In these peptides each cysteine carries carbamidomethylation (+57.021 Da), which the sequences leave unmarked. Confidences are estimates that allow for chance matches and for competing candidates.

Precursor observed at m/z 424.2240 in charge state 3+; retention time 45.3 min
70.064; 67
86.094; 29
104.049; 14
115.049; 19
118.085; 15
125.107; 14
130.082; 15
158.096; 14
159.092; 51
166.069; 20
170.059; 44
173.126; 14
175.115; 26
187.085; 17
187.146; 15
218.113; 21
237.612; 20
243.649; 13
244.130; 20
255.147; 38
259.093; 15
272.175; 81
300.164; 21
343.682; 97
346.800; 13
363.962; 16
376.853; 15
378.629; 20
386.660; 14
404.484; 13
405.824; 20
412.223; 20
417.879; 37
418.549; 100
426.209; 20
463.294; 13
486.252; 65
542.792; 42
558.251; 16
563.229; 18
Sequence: WLAVDPERER
Match confidence: good, 90%
Runners-up: none close
Formula: C56H87N17O17 | Cleavages seen: 3 of 9 | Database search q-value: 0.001 | Protein match: C4-dicarboxylate ABC transporter permease (HFX_2976, I3R8T0) | Species: Haloferax mediterranei | Observed mass: 1269.650 Da | Residues the ladder does not order: A3-D5, P6-R10
Assignments: 70.064 imm. P, 86.094 imm. L/I, 159.092 imm. W, 272.175 a2, 343.682 y5 2+, 418.549 parent-NH3 3+, 486.252 y8 2+, 542.792 y9 2+

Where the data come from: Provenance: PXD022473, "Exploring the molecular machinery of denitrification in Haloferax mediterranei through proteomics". The biological material was derived from Haloferax mediterranei ATCC 33500. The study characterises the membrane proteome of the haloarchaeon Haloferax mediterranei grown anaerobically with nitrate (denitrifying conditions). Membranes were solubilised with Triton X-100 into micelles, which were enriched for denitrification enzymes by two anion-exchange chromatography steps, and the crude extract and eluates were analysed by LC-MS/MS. Experimental condition: strain: R-4 (ATCC 33500); material: membrane fraction (detergent micelles); genotype: wild type; treatment: anaerobic with 50 mM nitrate (denitrifying); time: 6 days anaerobic incubation; medium: 20% salt water with 0.5% yeast extract; extract: Triton X-100 solubilised membrane proteins; method: reversed-phase peptide LC, positive ESI QTOF, Auto MS/MS. Digestion: trypsin. Fragmentation used: CID.